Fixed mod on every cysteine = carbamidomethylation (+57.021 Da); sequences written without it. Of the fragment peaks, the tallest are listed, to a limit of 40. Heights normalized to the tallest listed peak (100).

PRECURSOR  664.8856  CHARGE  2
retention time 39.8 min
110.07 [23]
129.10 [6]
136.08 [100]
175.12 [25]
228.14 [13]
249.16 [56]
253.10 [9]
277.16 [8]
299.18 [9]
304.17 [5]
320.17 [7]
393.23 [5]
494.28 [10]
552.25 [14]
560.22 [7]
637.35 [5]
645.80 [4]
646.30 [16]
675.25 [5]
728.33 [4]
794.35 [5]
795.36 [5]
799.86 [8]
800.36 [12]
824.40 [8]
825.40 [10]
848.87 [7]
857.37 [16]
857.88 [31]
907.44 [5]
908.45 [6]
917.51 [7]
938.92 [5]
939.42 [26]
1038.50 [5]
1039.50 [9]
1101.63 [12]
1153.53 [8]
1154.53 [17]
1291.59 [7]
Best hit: VQAIVDELKGEK (prob. 0.90)
Formula: C58H101N15O20
Mass error: +16.5 ppm
Share of listed intensity explained: 8%
Cleavages seen: 3 of 11
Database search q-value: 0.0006
Species: Brochothrix thermosphacta
Neutral mass: 1327.757 Da
What each peak is:
110.07 [23] ?
129.10 [6] ?
136.08 [100] ?
175.12 [25] ?
228.14 [13] b2
249.16 [56] ?
253.10 [9] ?
277.16 [8] ?
299.18 [9] b3
304.17 [5] ?
320.17 [7] ?
393.23 [5] ?
494.28 [10] ?
552.25 [14] ?
560.22 [7] ?
637.35 [5] ?
645.80 [4] ?
646.30 [16] ?
675.25 [5] ?
728.33 [4] ?
794.35 [5] ?
795.36 [5] ?
799.86 [8] ?
800.36 [12] ?
824.40 [8] ?
825.40 [10] ?
848.87 [7] ?
857.37 [16] ?
857.88 [31] ?
907.44 [5] ?
908.45 [6] ?
917.51 [7] y8
938.92 [5] ?
939.42 [26] ?
1038.50 [5] ?
1039.50 [9] ?
1101.63 [12] y10
1153.53 [8] ?
1154.53 [17] ?
1291.59 [7] ?

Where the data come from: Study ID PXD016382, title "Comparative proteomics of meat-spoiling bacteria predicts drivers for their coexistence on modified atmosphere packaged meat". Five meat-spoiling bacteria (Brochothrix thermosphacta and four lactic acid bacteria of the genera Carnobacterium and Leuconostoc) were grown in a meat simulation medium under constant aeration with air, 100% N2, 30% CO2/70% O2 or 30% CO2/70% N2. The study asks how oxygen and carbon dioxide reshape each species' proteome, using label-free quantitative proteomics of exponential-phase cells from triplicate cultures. Experimental condition: material: bacterial cells; medium: meat simulation medium; time: exponential growth phase. Protease used: trypsin. The spectra come from Q Exactive HF-X, and fragmentation was by HCD.